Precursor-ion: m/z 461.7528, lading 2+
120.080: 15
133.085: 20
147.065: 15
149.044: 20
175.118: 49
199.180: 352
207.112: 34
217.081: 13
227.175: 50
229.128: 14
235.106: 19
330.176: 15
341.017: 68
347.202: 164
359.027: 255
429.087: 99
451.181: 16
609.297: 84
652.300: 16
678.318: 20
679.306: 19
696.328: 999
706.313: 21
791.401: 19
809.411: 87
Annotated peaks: 120.080 (Imm-F) | 175.118 (y1) | 199.180 (a2) | 207.112 (internal SF-CO) | 217.081 (internal DT) | 227.175 (b2) | 229.128 (y2-NH3) | 235.106 (internal SF) | 330.176 (y3-NH3) | 347.202 (y3) | 451.181 (internal SFDT) | 609.297 (y5) | 678.318 (y6-H2O) | 679.306 (y6-NH3) | 696.328 (y6) | 791.401 (y7-H2O) | 809.411 (y7)
Possible peptides:
  LISFDTAR: 99%
Elemental formula: C41H67N11O13; Error: -1.0 ppm; Bonds covered: 5 of 7; From protein: Alanine--tRNA ligase (SS50377_12389, V6LRW9); Protein's organism: Spironucleus salmonicida; Precursor neutral mass: 921.491 Da

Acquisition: The sample was obtained from Spironucleus salmonicida. Sample details: extract: native anti-HA co-immunoprecipitation eluate. enzyme=trypsin. The instrument was Orbitrap Fusion Lumos.